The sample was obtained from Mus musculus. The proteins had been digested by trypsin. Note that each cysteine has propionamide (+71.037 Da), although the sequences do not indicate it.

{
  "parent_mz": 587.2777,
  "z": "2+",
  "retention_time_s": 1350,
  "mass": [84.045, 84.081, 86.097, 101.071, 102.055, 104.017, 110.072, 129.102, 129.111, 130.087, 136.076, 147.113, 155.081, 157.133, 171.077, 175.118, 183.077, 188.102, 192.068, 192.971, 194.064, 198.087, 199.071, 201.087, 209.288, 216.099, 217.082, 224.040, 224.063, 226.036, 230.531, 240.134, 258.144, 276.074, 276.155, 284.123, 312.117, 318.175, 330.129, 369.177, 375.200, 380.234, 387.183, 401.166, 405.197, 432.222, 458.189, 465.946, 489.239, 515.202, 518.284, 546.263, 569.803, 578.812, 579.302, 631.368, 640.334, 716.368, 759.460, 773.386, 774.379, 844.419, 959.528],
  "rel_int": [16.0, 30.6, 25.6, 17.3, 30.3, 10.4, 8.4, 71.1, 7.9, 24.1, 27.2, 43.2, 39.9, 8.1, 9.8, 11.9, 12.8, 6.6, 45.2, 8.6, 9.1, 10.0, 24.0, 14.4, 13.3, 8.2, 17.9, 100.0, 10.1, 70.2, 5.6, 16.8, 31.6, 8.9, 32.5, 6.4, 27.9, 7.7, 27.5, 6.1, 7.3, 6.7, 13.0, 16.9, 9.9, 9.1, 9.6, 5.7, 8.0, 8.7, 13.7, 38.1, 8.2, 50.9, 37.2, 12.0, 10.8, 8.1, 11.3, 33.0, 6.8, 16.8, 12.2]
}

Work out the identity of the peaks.
y_1 (147.11), y_4 (318.18), y_5 (375.20), y_6 (432.22), y_7 (489.24), y_8 (546.26), y_10 (716.37), y_11 (773.39), y_12 (844.42), b_2 (201.09), b_3 (330.13), b_4 (401.17), b_5 (458.19), b_6 (515.20), y_1-H2O (129.10), y_1-NH3 (130.09), b_2-H2O (183.08), b_3-H2O (312.12), imm(E-H2O) (84.05), imm(K-NH3) (84.08), imm(L/I) (86.10), imm(E) (102.06)

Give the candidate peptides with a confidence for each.
(ac)-ASEAGGIGGGGGGGK
How sure: 99%
Likely interfering peptide: QSAEKLIEEK, 2+, precursor 587.82. Ions: b_2 (216.10), y_2 (276.16), y_3 (405.20), y_4 (518.28), y_5 (631.37), y_6 (759.46)